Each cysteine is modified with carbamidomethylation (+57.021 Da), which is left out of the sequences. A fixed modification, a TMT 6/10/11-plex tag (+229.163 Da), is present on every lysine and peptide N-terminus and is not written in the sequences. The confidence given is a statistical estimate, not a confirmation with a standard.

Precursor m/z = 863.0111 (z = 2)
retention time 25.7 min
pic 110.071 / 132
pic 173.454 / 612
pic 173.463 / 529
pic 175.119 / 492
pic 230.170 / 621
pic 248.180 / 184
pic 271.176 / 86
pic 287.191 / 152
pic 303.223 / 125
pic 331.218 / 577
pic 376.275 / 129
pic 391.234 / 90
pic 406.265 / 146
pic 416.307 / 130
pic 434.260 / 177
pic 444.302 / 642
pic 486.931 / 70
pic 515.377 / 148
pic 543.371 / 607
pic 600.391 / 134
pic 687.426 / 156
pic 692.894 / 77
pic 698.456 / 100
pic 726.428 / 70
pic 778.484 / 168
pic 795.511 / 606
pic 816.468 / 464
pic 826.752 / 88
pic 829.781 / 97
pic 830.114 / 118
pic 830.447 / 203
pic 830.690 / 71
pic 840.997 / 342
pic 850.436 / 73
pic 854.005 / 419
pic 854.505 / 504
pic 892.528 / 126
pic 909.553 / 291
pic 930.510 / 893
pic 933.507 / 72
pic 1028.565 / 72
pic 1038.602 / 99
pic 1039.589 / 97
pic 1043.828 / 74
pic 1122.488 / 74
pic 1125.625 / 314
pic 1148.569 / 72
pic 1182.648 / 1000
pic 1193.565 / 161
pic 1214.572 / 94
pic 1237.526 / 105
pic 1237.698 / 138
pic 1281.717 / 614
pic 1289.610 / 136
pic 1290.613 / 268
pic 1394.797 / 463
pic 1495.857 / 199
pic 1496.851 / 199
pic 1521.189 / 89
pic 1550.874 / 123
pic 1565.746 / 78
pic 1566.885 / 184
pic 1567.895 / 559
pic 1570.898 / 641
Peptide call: TLVGSENPPLTVIR
Confidence: 99%
Molecular formula: C74[13C]4H134N19[15N]O23
Matched intensity: 60%
Bonds covered: 10 of 13
Protein's organism: Homo sapiens
Peak identities:
pic 110.071 / 132 n/a
pic 173.454 / 612 n/a
pic 173.463 / 529 n/a
pic 175.119 / 492 y1+
pic 230.170 / 621 intact tag
pic 248.180 / 184 n/a
pic 271.176 / 86 y2-NH3+
pic 287.191 / 152 n/a
pic 303.223 / 125 a1+
pic 331.218 / 577 b1+
pic 376.275 / 129 n/a
pic 391.234 / 90 n/a
pic 406.265 / 146 n/a
pic 416.307 / 130 a2+
pic 434.260 / 177 n/a
pic 444.302 / 642 b2+
pic 486.931 / 70 n/a
pic 515.377 / 148 a3+
pic 543.371 / 607 b3+
pic 600.391 / 134 b4+
pic 687.426 / 156 b5+
pic 692.894 / 77 n/a
pic 698.456 / 100 y6+
pic 726.428 / 70 n/a
pic 778.484 / 168 y7-NH3+
pic 795.511 / 606 y7+
pic 816.468 / 464 b6+
pic 826.752 / 88 n/a
pic 829.781 / 97 n/a
pic 830.114 / 118 n/a
pic 830.447 / 203 n/a
pic 830.690 / 71 n/a
pic 840.997 / 342 n/a
pic 850.436 / 73 n/a
pic 854.005 / 419 precursor-H2O++
pic 854.505 / 504 precursor-H2O++ 13C
pic 892.528 / 126 y8-NH3+
pic 909.553 / 291 y8+
pic 930.510 / 893 b7+
pic 933.507 / 72 n/a
pic 1028.565 / 72 n/a
pic 1038.602 / 99 y9+
pic 1039.589 / 97 n/a
pic 1043.828 / 74 n/a
pic 1122.488 / 74 n/a
pic 1125.625 / 314 y10+
pic 1148.569 / 72 n/a
pic 1182.648 / 1000 y11+
pic 1193.565 / 161 n/a
pic 1214.572 / 94 n/a
pic 1237.526 / 105 n/a
pic 1237.698 / 138 b10+
pic 1281.717 / 614 y12+
pic 1289.610 / 136 n/a
pic 1290.613 / 268 n/a
pic 1394.797 / 463 y13+
pic 1495.857 / 199 n/a
pic 1496.851 / 199 n/a
pic 1521.189 / 89 n/a
pic 1550.874 / 123 n/a
pic 1565.746 / 78 n/a
pic 1566.885 / 184 n/a
pic 1567.895 / 559 n/a
pic 1570.898 / 641 n/a

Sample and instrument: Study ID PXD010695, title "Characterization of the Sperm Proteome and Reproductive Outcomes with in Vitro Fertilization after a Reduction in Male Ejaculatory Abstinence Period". Derived from Homo sapiens. Experimental condition: material: sperm from semen; clinical group: normal. Proteolytic enzyme: trypsin. MS instrument: Orbitrap Fusion | fragmentation: HCD.